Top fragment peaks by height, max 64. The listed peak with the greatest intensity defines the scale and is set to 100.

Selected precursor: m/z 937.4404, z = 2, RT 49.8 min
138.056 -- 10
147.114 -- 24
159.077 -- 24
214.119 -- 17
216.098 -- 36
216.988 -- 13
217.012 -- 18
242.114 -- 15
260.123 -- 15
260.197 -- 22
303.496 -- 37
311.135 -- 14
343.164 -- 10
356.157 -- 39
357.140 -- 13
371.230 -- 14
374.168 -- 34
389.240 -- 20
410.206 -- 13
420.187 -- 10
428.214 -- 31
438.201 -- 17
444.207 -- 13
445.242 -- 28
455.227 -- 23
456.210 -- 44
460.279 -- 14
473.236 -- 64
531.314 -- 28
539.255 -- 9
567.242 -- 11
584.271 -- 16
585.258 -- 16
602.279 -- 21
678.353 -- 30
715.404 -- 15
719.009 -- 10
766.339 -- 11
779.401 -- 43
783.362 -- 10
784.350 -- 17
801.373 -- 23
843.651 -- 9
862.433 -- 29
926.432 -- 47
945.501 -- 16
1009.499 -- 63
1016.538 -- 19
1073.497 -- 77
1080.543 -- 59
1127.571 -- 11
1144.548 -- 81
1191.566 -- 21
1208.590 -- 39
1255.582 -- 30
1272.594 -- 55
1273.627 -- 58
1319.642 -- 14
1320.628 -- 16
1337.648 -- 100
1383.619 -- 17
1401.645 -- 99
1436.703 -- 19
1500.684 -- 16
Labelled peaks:
- 147.114: y(1)
- 260.197: y(2)
- 389.240: y(3)
- 460.279: y(4)
- 531.314: y(5)
- 678.353: y(6)
- 779.401: y(7)
- 926.432: y(8)
- 1073.497: y(9)
- 1144.548: y(10)
- 1272.594: y(11)
- 1401.645: y(12)
- 1500.684: y(13)
- 159.077: b(2)
- 260.123: b(3)
- 374.168: b(4)
- 473.236: b(5)
- 602.279: b(6)
- 801.373: b(8)
- 371.230: y(3)-H2O
- 715.404: y(7)-CH4SO
- 862.433: y(8)-CH4SO
- 1009.499: y(9)-CH4SO
- 1080.543: y(10)-CH4SO
- 1255.582: y(11)-NH3
- 1337.648: y(12)-CH4SO
- 1383.619: y(12)-H2O
- 1436.703: y(13)-CH4SO
- 242.114: b(3)-H2O
- 356.157: b(4)-H2O
- 357.140: b(4)-NH3
- 455.227: b(5)-H2O
- 456.210: b(5)-NH3
- 584.271: b(6)-H2O
- 585.258: b(6)-NH3
- 783.362: b(8)-H2O
- 784.350: b(8)-NH3
- 445.242: a(5)
- 214.119: int(NV)
- 216.098: int(TN)
- 343.164: int(NVE)
- 428.214: int(VEQA)
- 444.207: int(TNVE)
Putative peptide: SATNVEQAFM[Oxidation]TM[Oxidation]AAEIK
Chance of being right: 0.99
Error: +3.5 ppm
Share of listed intensity explained: 79%
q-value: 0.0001
Organism: Drosophila melanogaster
Residues the ladder does not order: S1-A2

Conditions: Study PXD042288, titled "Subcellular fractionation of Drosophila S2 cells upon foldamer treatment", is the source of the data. Sample species: Drosophila melanogaster. Digestion was done with trypsin. The peptide ions were fragmented by HCD; the mass spectrometer was Q Exactive HF.